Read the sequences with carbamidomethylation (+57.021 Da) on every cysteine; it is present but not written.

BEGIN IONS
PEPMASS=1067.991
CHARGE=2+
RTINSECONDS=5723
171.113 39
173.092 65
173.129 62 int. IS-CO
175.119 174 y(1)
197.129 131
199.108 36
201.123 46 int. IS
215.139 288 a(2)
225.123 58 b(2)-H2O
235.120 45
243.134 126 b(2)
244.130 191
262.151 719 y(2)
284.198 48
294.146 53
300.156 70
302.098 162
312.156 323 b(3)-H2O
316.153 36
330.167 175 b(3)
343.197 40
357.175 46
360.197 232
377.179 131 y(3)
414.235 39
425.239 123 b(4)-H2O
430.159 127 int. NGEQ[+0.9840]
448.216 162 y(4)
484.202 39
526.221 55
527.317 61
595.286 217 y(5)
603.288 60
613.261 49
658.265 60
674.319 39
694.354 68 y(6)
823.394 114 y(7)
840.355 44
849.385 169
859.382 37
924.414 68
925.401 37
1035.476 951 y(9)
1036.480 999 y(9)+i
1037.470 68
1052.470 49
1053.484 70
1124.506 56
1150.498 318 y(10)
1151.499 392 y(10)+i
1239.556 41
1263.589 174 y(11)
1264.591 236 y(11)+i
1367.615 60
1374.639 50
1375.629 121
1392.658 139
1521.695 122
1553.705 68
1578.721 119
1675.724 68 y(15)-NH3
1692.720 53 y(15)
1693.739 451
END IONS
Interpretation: EISLNGEQ[+0.9840]LDPDEVFADSR [leaning] or EISLN[+0.9840]GEQLDPDEVFADSR [doubtful]
The peaks do not settle the modification site.
Measured neutral mass: 2133.967 Da

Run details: Organism of origin: Microbacterium sp. Experimental condition: strain: HG3. Cleavage enzyme: trypsin. Acquisition instrument: Q Exactive HF.